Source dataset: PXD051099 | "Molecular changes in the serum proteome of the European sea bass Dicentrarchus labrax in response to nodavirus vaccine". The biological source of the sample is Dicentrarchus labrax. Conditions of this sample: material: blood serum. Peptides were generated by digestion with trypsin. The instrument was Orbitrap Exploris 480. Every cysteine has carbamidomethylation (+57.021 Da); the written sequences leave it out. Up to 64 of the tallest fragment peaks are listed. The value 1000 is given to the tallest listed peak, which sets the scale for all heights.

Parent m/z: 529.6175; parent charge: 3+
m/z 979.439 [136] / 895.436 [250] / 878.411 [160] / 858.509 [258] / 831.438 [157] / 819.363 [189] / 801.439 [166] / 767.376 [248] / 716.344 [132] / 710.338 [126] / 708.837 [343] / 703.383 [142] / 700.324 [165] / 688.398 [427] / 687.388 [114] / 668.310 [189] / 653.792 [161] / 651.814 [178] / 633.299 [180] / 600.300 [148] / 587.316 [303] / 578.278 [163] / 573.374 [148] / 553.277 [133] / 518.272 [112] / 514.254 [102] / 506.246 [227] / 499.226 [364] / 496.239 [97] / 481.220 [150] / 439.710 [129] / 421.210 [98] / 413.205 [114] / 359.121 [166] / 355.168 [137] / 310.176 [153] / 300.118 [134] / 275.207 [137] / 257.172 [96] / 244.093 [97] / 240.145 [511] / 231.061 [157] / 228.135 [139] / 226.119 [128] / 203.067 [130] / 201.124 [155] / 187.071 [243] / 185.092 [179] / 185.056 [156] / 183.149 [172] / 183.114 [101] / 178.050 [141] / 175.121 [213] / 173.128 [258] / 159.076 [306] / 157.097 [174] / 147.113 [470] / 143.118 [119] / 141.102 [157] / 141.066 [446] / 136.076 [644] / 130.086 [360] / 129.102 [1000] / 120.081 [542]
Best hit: PSDLTSQGLDALNKK, 0.99
PTMs: none
Chemical formula: C67H115N19O25
Precursor error: -0.3 ppm
Intensity explained: 26%
Bond coverage: 9 of 14
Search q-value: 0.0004
From protein: Catechol-O-methyltransferase domain containing 1 (comtd1, A0A8C4GUG2)
Position in protein: 207-221
Organism: Dicentrarchus labrax
Neutral mass: 1585.831 Da
Peptide ends: one end was not made by the enzyme
Order not shown by the fragments: P1-S2, S6-Q7, G8-L9, A11-N13
Assigned peaks: y1-H2O = 129.10, y1 = 147.11, y6 = 688.40, y1-NH3 = 130.09, y8 = 858.51, b2 = 185.09, a2 = 157.10, y5 = 573.37, y2 = 275.21, b3 = 300.12, b4 = 413.21, b5 = 514.25, b5-H2O = 496.24